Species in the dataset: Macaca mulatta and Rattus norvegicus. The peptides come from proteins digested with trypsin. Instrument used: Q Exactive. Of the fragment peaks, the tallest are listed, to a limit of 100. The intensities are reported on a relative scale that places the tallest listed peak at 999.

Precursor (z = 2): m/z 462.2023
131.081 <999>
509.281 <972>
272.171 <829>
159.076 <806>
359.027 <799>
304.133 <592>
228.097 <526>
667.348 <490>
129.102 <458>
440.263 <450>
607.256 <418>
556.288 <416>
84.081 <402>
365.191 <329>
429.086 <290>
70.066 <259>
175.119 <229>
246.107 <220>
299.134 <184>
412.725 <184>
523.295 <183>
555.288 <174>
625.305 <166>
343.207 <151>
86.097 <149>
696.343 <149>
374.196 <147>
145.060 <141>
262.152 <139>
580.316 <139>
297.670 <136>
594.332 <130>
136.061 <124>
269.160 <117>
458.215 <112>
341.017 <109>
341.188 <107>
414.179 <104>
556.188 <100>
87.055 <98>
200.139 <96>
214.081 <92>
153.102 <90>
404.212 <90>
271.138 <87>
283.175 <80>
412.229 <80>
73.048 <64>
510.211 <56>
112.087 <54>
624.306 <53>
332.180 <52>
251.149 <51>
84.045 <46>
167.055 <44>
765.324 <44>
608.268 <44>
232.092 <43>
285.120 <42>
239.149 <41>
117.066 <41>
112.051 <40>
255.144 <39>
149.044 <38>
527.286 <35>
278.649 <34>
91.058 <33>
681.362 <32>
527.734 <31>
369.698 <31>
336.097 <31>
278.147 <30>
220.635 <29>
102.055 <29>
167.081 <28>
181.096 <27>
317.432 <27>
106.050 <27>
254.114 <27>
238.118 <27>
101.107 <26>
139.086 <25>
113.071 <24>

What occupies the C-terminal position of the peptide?
Residue: arginine (R).

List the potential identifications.
  SASAPAS[+79.9663]PR (near certain)

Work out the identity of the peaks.
175.119 (y1); 272.171 (y2); 510.211 (y4); 607.256 (y5); 304.133 (y5²⁺); 765.324 (y7); 159.076 (b2); 246.107 (b3); 255.144 (y2-NH3); 341.188 (y3-H3PO4); 412.229 (y4-H3PO4); 509.281 (y5-H3PO4); 580.316 (y6-H3PO4); 667.348 (y7-H3PO4); 369.698 (y8-H3PO4²⁺); 228.097 (b3-H2O); 299.134 (b4-H2O); 131.081 (a2); 336.097 (internal PAS[+79.9663]); 70.066 (P immonium); 112.087 (R-NH3 immonium)